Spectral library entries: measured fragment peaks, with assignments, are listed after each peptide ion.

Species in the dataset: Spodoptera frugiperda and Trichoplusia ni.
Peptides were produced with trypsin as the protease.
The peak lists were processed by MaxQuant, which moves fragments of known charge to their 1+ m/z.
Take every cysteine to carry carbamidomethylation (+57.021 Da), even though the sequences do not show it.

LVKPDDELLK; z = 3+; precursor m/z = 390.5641
mz 120.081 abund 3
mz 128.705 abund 1
mz 129.103 abund 56 "y1-H2O"
mz 130.086 abund 6 "y1-NH3"
mz 132.081 abund 2
mz 147.113 abund 15 "y1"
mz 149.024 abund 100
mz 157.097 abund 11
mz 159.092 abund 3
mz 167.034 abund 15
mz 167.081 abund 2
mz 170.060 abund 9
mz 175.119 abund 6
mz 185.092 abund 2
mz 185.165 abund 8 "a2"
mz 186.061 abund 1
mz 187.087 abund 6
mz 195.722 abund 1
mz 204.135 abund 6
mz 209.659 abund 1
mz 213.160 abund 2 "b2"
mz 228.171 abund 3
mz 230.129 abund 6
mz 233.131 abund 1
mz 260.197 abund 2 "y2"
mz 262.140 abund 6
mz 291.168 abund 8
mz 328.115 abund 7
mz 354.670 abund 2
mz 355.070 abund 11
mz 358.161 abund 2
mz 361.518 abund 2
mz 375.224 abund 7
mz 415.221 abund 7 "y7++"
mz 450.248 abund 6
mz 457.157 abund 9
mz 458.261 abund 7
mz 479.267 abund 3 "y8++"
mz 522.260 abund 10
mz 542.247 abund 6
mz 570.247 abund 11
mz 570.335 abund 2
mz 597.310 abund 11
mz 610.331 abund 2
mz 617.350 abund 2 "y5"
mz 644.346 abund 2
mz 664.149 abund 2
mz 684.324 abund 4
mz 698.320 abund 2
mz 708.339 abund 2
mz 732.379 abund 3 "y6"
mz 829.429 abund 35 "y7"
mz 829.589 abund 2
mz 830.444 abund 15
P(correct): 0.99

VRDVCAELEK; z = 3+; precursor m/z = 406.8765
mz 129.102 abund 36 "y1-H2O"
mz 130.087 abund 17 "y1-NH3"
mz 133.043 abund 45 "C(cam) immonium"
mz 147.113 abund 44 "y1"
mz 155.722 abund 8
mz 173.090 abund 13 "int AE-CO"
mz 175.119 abund 14
mz 201.088 abund 22 "int AE"
mz 215.140 abund 15
mz 221.642 abund 37
mz 258.145 abund 53 "y2-H2O"
mz 276.155 abund 16 "y2"
mz 284.878 abund 10
mz 343.209 abund 12 "a3"
mz 371.203 abund 77 "b3"
mz 373.530 abund 9
mz 389.240 abund 37 "y3"
mz 442.278 abund 20 "a4"
mz 470.273 abund 100 "b4"
mz 487.302 abund 39
mz 500.273 abund 14 "y4-H2O"
mz 518.288 abund 14 "y4"
mz 539.296 abund 18
mz 589.320 abund 51 "y5"
mz 630.302 abund 38 "b5"
P(correct): 0.99